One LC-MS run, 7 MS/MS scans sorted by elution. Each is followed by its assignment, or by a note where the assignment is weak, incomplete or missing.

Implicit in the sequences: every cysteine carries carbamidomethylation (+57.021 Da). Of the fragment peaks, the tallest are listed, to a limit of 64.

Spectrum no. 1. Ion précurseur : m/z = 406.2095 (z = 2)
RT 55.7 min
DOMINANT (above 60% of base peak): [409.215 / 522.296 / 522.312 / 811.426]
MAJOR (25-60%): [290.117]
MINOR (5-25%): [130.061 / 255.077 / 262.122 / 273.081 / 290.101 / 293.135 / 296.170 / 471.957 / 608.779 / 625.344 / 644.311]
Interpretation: MSAIYAR
Confidence: 70%
Identified fragments: y3+ at 409.215, y4+ at 522.296, b3+ at 290.117, a3+ at 262.122

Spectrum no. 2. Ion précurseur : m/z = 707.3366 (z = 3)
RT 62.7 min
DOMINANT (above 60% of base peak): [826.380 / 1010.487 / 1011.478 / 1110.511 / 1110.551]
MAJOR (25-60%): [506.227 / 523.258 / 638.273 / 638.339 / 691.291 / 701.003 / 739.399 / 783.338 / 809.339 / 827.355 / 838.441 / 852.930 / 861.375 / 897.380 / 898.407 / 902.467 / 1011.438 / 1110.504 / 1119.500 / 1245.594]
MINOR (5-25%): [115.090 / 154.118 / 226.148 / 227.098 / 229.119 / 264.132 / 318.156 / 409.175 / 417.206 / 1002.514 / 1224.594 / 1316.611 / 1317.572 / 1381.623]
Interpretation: GRPMPEDVEVIASTM(+15.99)SQEK
Confidence: 60%
Identified fragments: y5+ at 638.273, y8+ at 897.380, b7+ at 783.338, b9+ at 1011.438, b9++ at 506.227, b10+ at 1110.511

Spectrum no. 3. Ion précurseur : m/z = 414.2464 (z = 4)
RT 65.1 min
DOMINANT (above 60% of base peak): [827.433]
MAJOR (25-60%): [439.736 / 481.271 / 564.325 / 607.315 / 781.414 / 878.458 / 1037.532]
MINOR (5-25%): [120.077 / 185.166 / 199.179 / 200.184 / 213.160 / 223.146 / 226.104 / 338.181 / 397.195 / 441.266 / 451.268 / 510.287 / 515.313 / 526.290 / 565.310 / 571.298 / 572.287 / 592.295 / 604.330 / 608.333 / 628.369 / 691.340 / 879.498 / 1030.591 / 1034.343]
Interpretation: VIIISHIPPGTHELK
Confidence: 90%
Calculated mass: 1652.9614 Da; Mass error: -2.9 ppm; Cleavages seen: 5 of 14; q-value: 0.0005; Order not shown by the fragments: V1-I2, S5-I7, P9-T11, H12-K15
Identified fragments: y4+ at 526.290, y7+ at 781.414, y8+ at 878.458, y8++ at 439.736, y11++ at 608.333, y13+++ at 481.271, b2+ at 213.160, a2+ at 185.166, internal-ISH at 338.181

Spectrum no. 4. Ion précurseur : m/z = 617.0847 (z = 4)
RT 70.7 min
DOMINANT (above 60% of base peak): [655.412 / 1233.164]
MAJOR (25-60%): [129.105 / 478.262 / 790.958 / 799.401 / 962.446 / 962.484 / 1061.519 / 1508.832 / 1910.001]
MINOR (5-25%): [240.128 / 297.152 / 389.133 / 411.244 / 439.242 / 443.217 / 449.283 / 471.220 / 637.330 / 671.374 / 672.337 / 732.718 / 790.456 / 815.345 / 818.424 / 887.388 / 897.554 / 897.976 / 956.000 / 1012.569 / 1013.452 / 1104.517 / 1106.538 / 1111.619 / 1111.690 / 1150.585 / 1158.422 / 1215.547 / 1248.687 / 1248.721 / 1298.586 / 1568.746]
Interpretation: AKADGIDSQAFLHVDNKPGAALVK
Confidence: 90%
Calculated mass: 2464.3074 Da; Mass error: +0.9 ppm; Cleavages seen: 11 of 23; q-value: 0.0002; Order not shown by the fragments: A1-G5, S8-Q9, N16-K17, P18-K24
Identified fragments: y7+ at 655.412, y9+ at 897.554, y9++ at 449.283, y10+ at 1012.569, y11+ at 1111.619, y12+ at 1248.721, y14+ at 1508.832, y15++ at 790.456, y17++ at 897.976, y18+ at 1910.001, y18+++ at 637.330, b5+ at 443.217, b11+ at 1104.517, b15+ at 1568.746, internal-PGAA at 297.152

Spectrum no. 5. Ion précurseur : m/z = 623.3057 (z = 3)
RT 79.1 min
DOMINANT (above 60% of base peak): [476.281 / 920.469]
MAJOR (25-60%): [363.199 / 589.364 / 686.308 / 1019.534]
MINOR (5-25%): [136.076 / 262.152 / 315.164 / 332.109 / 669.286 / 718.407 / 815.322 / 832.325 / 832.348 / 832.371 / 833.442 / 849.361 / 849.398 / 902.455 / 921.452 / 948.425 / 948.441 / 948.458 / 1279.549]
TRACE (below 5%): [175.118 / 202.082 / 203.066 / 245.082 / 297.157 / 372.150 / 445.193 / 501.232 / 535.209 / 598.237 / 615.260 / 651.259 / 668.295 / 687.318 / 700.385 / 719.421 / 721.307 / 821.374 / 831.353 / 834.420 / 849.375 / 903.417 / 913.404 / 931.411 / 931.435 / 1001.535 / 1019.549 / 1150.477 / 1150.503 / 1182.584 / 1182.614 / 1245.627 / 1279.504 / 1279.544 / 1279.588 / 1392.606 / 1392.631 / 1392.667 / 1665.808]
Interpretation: NSIGENAYVSDEIITSR
Confidence: 99%
Calculated mass: 1866.8959 Da; Mass error: -0.4 ppm; Cleavages seen: 13 of 16; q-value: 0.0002; Order not shown by the fragments: N1-S2, G4-E5, N6-A7
Identified fragments: y1+ at 175.118, y2+ at 262.152, y3+ at 363.199, y4+ at 476.281, y5+ at 589.364, y6+ at 718.407, y7+ at 833.442, y8+ at 920.469, y9+ at 1019.534, y10+ at 1182.614, b2+ at 202.082, b3+ at 315.164, b5+ at 501.232, b7+ at 686.308, b8+ at 849.375, b9+ at 948.441, b11+ at 1150.503, b12+ at 1279.544, b13+ at 1392.631, y8-H2O+ at 902.455, y9-H2O+ at 1001.535, b3-H2O+ at 297.157, b6-NH3+ at 598.237, b7-H2O+ at 668.295, b7-NH3+ at 669.286, b8-H2O+ at 831.353, b8-NH3+ at 832.348, b9-NH3+ at 931.411, a8+ at 821.374, internal-SD at 203.066, internal-SDE at 332.109, internal-GENA at 372.150, internal-SDEI at 445.193, Imm-Y at 136.076, b7+ isotope at 687.318

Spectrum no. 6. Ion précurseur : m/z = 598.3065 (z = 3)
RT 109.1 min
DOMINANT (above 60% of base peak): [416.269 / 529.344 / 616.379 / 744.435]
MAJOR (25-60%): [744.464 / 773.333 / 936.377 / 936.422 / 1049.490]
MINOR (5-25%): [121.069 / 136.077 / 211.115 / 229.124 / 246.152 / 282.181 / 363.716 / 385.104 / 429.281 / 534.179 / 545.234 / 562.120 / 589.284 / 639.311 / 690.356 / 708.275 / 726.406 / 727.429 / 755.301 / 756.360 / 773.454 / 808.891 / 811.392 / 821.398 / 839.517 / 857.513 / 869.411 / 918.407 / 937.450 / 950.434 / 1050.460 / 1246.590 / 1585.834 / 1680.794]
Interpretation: DIKDDEGYLQSLGLAR
Confidence: 90%
Calculated mass: 1791.9003 Da; Mass error: -1.5 ppm; Cleavages seen: 7 of 15; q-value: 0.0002; Order not shown by the fragments: D1-G7, G13-L14, A15-R16
Identified fragments: y2+ at 246.152, y4+ at 416.269, y5+ at 529.344, y6+ at 616.379, y7+ at 744.435, y8+ at 857.513, b7+ at 773.333, b8+ at 936.377, b9+ at 1049.490, y7-H2O++ at 363.716, y8-H2O+ at 839.517, Imm-Y at 136.077

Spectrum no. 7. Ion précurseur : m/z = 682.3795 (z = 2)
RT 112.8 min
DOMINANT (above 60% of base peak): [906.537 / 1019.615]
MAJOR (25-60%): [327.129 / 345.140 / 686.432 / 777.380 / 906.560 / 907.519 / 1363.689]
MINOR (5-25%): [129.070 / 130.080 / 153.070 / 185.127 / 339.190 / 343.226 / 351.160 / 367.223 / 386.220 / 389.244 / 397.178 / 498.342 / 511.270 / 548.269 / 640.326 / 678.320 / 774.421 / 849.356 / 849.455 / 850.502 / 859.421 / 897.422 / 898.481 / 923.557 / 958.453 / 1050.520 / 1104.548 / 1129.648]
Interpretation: DTQLGYVDLVIK
Confidence: 90%
Calculated mass: 1362.7395 Da; Mass error: +3.6 ppm; Cleavages seen: 5 of 11; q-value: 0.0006; Order not shown by the fragments: D1-Q3, G5-Y6, D8-V10, I11-K12
Identified fragments: y6+ at 686.432, y8+ at 906.537, y9+ at 1019.615, b3+ at 345.140, b6+ at 678.320, b7+ at 777.380, b10+ at 1104.548, y10-H2O+ at 1129.648, b3-H2O+ at 327.129

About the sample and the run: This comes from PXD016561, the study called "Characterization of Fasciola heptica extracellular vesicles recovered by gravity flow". Sample source (organism): Fasciola hepatica. Conditions of this sample: material: extracellular vesicles from excretory-secretory products; time: adult stage, 5 h culture; extract: gravity flow dialysis isolation. Protease: trypsin.